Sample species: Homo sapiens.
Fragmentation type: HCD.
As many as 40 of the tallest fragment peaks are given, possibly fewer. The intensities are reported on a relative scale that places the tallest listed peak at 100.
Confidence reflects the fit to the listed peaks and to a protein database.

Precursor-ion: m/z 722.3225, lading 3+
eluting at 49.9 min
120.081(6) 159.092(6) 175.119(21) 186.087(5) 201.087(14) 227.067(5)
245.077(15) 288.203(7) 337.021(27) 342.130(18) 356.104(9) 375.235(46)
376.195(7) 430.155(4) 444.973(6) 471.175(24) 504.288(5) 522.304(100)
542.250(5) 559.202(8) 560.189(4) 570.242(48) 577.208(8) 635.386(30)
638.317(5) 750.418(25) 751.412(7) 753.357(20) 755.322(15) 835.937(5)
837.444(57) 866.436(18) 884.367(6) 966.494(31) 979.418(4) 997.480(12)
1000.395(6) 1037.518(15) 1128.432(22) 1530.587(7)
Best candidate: PEDEVGQEDEAESDIFSIR
Posterior probability: 99%
Also possible: none found
Mods: none; Calculated mass: 2163.9444 Da; Error: +0.6 ppm; Cleavages seen: 14 of 18; Species: Homo sapiens; Observed mass: 2163.946 Da
Peak labels:
175.119  y1
288.203  y2
375.235  y3
522.304  y4
635.386  y5
750.418  y6
837.444  y7
966.494  y8
1037.518  y9
342.130  b3
471.175  b4
570.242  b5
755.322  b7
884.367  b8
1128.432  b10
1530.587  b14
504.288  y4-H2O
542.250  a5
186.087  GQ internal
201.087  EA internal
227.067  ED-H2O internal
245.077  ED internal
430.155  GQED internal
120.081  imm F